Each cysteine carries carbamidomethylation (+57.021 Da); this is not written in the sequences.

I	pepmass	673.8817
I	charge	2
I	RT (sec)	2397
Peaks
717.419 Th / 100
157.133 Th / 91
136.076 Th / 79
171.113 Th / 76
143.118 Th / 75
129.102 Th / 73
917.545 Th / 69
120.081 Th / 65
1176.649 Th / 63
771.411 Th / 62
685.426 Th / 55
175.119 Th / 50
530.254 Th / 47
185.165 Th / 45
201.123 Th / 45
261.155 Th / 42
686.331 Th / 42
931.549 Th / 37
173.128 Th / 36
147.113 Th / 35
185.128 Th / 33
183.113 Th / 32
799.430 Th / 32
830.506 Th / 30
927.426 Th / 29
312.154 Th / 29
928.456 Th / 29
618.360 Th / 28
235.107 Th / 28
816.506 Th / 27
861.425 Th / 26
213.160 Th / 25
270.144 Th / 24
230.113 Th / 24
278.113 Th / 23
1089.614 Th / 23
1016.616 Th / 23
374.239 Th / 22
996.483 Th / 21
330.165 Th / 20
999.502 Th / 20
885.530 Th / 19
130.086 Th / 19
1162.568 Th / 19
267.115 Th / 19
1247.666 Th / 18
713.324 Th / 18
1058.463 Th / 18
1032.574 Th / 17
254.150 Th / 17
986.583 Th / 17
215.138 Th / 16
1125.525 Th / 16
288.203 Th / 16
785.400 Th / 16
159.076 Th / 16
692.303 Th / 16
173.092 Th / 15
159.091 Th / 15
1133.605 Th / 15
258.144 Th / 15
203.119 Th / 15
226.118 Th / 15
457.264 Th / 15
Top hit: VASGTTLTEIINK
Conf.: 0.99
Mods: none
Formula: C58H103N15O21
Precursor error: +2.6 ppm
Cleavages seen: 8 of 12
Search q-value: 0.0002
Ion assignments:
| m/z | ion |
|---|---|
| 129.102 | y1-H2O |
| 130.086 | y1-NH3 |
| 143.118 | a2 |
| 147.113 | y1 |
| 171.113 | b2 |
| 258.144 | b3 |
| 261.155 | y2 |
| 374.239 | y3 |
| 457.264 | int. LTEI |
| 717.419 | y6 |
| 830.506 | y7 |
| 931.549 | y8 |
| 1089.614 | y10 |
| 1176.649 | y11 |

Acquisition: Digestion protease: trypsin. Ions fragmented via HCD.